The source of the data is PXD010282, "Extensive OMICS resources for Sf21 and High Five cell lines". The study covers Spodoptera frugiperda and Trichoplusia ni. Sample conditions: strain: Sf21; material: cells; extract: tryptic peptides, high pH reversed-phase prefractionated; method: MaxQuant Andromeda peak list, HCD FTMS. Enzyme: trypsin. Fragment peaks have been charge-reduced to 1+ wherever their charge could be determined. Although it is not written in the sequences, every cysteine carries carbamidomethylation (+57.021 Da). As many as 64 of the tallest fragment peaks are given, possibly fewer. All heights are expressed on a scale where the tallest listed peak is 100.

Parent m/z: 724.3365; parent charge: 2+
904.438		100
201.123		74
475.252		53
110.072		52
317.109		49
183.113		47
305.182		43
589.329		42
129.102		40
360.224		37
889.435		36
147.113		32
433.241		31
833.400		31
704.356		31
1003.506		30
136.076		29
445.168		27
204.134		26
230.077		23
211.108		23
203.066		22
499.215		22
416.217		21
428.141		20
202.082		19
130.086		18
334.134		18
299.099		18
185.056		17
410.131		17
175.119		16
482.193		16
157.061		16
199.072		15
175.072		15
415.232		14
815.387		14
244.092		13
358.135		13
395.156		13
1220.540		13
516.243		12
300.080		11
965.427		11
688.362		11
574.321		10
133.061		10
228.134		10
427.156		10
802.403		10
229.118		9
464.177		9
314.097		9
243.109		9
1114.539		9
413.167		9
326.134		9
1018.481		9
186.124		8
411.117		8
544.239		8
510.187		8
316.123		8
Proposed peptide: EVNSESNNVN[+0.9840]GGVK, 0.98
Theoretical neutral mass: 1446.6587 Da
Matched intensity: 31%
Cleavages seen: 9 of 13
Neutral mass: 1446.658 Da
Peak assignments: 201.123 = a2, 475.252 = y5, 129.102 = y1-18, 360.224 = y4, 889.435 = y9, 147.113 = y1, 445.168 = int(ESNN), 230.077 = int(N[+0.9840]GG), 211.108 = b2-18, 130.086 = y1-17, 688.362 = y7, 574.321 = y6, 802.403 = y8, 229.118 = b2, 413.167 = b4-17, 326.134 = b3-17, 1018.481 = y10, 316.123 = int(SNN)